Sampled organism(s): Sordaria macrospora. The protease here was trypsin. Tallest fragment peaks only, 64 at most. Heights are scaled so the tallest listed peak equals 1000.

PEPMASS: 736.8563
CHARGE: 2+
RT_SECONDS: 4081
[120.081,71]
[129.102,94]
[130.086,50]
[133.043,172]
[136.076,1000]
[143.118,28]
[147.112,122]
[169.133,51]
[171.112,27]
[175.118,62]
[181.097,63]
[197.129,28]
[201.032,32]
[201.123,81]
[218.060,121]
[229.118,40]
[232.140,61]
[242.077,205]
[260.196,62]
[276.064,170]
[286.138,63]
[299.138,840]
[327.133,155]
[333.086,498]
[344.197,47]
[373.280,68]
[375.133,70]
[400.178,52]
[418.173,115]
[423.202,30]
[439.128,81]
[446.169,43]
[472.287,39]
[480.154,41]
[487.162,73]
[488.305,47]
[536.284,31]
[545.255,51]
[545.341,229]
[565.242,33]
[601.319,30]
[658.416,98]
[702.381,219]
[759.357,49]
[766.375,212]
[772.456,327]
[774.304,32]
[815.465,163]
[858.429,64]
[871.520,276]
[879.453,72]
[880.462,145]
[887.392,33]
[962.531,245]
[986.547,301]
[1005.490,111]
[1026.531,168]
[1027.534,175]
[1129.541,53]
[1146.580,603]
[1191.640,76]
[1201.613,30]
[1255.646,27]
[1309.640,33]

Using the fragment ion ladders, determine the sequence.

The precursor, m/z 736.8563 with charge state 2+, has neutral mass 1471.698 Da.

y ladder from the C-terminus, baseline water + proton = 19.018:
y1 147.112: +128.094 = K
y2 260.196: +113.084 = L/I
y3 373.280: +113.084 = L/I
y4 488.305: +115.025 = D
y6 658.416: +170.111 = possibly A + V, or G + L/I
y7 772.456: +114.040 = N
y8 871.520: +99.064 = V
y9 986.547: +115.027 = D
y10 1146.580: +160.033 = C(+57.02)
y11 1309.640: +163.060 = Y
Last y -> MH+ (whole peptide): 163.07 = Y

Start at 1.007 (a proton) and follow the b series from the N-terminus:
b2 327.133: +326.126 = maybe Y + Y
b3 487.162: +160.029 = C(+57.02)

What the steps support is YYC[Carbamidomethyl]DVN<170.111>DLLK; they leave the rest open. I and L are not distinguished.

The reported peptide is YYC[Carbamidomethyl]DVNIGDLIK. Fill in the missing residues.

IG accounts for the 170.111 gap (calc. 170.106).
Peptide mass: 1471.702 Da (calculated).

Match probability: 99%
Fragment assignments: 129.102 = y1-H2O | 130.086 = y1-NH3 | 133.043 = C(cam) immonium | 136.076 = Y immonium | 143.118 = internal IG-CO | 147.112 = y1 | 171.112 = internal IG | 201.123 = internal DL-CO | 229.118 = internal DL | 260.196 = y2 | 276.064 = internal C[Carbamidomethyl]D | 286.138 = internal IGD | 299.138 = a2 | 327.133 = b2 | 373.280 = y3 | 375.133 = internal C[Carbamidomethyl]DV | 439.128 = internal YC[Carbamidomethyl]D | 487.162 = b3 | 488.305 = y4 | 658.416 = y6 | 772.456 = y7 | 871.520 = y8 | 986.547 = y9 | 1129.541 = y10-NH3 | 1146.580 = y10 | 1309.640 = y11
Probably co-isolated: GC[Carbamidomethyl]DIFITELTM[Oxidation]R, 2+, precursor 736.35. Ions: 175.118 = y1 | 218.060 = b2 | 333.086 = b3 | 423.202 = y3 | 446.169 = b4 | 536.284 = y4 | 766.375 = y6 | 879.453 = y7 | 1026.531 = y8